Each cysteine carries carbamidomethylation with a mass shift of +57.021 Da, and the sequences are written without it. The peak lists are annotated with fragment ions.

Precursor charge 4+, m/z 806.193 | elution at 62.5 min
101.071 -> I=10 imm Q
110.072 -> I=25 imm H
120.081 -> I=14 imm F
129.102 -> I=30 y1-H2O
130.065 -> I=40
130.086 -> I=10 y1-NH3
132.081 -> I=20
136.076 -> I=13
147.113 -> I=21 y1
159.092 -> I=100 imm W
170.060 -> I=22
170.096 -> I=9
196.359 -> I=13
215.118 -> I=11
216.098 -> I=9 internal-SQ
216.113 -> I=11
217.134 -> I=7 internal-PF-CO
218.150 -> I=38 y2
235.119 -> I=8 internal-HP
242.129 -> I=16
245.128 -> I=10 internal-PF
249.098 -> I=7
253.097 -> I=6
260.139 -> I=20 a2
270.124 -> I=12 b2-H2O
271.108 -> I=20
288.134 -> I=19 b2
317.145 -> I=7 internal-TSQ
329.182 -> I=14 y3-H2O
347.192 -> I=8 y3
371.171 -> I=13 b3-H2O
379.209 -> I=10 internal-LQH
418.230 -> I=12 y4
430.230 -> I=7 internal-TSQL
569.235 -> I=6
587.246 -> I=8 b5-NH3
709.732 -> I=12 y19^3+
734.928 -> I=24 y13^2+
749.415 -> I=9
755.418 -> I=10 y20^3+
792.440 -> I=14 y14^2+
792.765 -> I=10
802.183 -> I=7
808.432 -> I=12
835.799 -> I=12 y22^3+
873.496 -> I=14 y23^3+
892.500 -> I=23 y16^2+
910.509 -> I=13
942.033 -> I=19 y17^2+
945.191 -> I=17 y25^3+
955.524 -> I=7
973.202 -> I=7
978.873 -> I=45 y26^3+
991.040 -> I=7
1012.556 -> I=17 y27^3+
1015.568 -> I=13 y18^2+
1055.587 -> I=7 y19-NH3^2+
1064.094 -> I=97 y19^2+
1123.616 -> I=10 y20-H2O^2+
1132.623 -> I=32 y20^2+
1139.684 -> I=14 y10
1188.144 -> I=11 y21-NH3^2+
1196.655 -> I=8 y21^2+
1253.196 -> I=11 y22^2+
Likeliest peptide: WTTSQLLQHPFVTVDSNKPIRELIAEAK [confident]
Mods: none; Chemical formula: C146H233N39O43; Source protein: STE20-like serine/threonine-protein kinase (SLK, Q9H2G2); Protein positions: 281-308; Species: Homo sapiens

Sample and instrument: The sample material stems from Homo sapiens. Digestion was done with trypsin. Fragmentation method: HCD.